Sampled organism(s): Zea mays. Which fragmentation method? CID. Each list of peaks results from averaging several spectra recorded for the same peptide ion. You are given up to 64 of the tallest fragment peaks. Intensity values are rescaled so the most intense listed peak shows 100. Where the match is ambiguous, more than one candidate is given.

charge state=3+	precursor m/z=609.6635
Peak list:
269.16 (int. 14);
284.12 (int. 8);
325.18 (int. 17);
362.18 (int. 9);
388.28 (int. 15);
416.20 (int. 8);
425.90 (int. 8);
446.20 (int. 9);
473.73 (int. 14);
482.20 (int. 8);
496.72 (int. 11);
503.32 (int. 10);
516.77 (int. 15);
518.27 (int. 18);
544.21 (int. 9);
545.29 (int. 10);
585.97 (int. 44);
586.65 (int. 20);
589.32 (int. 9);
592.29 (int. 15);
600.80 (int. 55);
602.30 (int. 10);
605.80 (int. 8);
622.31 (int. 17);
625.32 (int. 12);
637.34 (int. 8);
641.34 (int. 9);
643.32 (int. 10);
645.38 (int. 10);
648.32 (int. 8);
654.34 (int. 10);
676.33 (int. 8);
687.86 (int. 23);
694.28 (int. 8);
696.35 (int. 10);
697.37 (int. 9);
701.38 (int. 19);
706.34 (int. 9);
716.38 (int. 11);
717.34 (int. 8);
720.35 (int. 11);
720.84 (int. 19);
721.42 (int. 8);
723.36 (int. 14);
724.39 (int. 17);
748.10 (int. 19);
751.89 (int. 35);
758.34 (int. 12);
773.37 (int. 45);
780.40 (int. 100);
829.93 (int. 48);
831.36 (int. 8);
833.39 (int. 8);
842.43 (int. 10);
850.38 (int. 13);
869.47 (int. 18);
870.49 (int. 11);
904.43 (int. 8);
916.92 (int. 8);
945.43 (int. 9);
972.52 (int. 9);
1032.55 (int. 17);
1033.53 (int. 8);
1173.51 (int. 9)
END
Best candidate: APVGGATAAVYSHAADLKK (99%)
Calculated mass: 1825.9686 Da; Intensity explained: 42%
Peak annotations: y3 = 388.28, y4 = 503.32, y6 = 645.38, y8 = 869.47, y9 = 1032.55, y9^2 = 516.77, y12^2 = 637.34, y13^2 = 687.86, y14^2 = 723.36, y15^2 = 751.89, y16^2 = 780.40, y17^2 = 829.93, y18^3 = 585.97, b4 = 325.18, b8 = 625.32, b9 = 696.35, b16^2 = 720.35, y8 iso1 = 870.49